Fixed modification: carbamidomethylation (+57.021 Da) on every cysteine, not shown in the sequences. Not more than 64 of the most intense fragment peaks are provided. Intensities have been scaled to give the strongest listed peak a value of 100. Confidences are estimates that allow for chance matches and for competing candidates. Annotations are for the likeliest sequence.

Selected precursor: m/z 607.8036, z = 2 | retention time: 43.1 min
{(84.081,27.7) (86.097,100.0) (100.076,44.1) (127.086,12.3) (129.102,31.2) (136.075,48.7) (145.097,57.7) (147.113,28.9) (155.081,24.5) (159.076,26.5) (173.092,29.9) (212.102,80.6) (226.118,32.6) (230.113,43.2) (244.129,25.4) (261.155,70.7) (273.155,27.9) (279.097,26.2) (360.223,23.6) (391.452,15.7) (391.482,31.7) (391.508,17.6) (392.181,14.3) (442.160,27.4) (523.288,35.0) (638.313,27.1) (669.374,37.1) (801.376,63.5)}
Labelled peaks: 147.113 y1 +K, 261.155 y2 +N, 360.223 y3 +V, 523.288 y4 +Y, 638.313 y5 +D, 801.376 y6 +Y, 173.092 b2 +AT, 230.113 b3 +G, 129.102 y1-H2O, 244.129 y2-NH3, 155.081 b2-H2O, 212.102 b3-H2O, 145.097 a2, 159.076 internal TG, 279.097 internal YD, 392.181 internal LYD, 442.160 internal YDY, 84.081 Imm-K-NH3, 86.097 Imm-L/I, 136.075 Imm-Y
Best hit: ATGALYDYVNK
Confidence: 99%
Lower-ranked matches: n/a
Modified residues: none
Monoisotopic mass: 1213.5979 Da
Precursor error: -4.3 ppm
Matched intensity: 79%
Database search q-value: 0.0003
From protein: Apolipoprotein B (APOB, E1BNR0)
Residues the ladder does not order: A1-T2, A4-L5

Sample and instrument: Sample organism: Bos taurus. Experimental condition: strain: TBL20 (BL20 infected with Theileria annulata Hissar); material: extracellular vesicles from culture supernatant; treatment: Theileria annulata infection; time: 12 hours conditioning; medium: RPMI with 20% EV-depleted fetal calf serum; extract: ultracentrifugation EV pellet, tryptic digest. Digestion was done with trypsin. Instrument of acquisition: Q Exactive.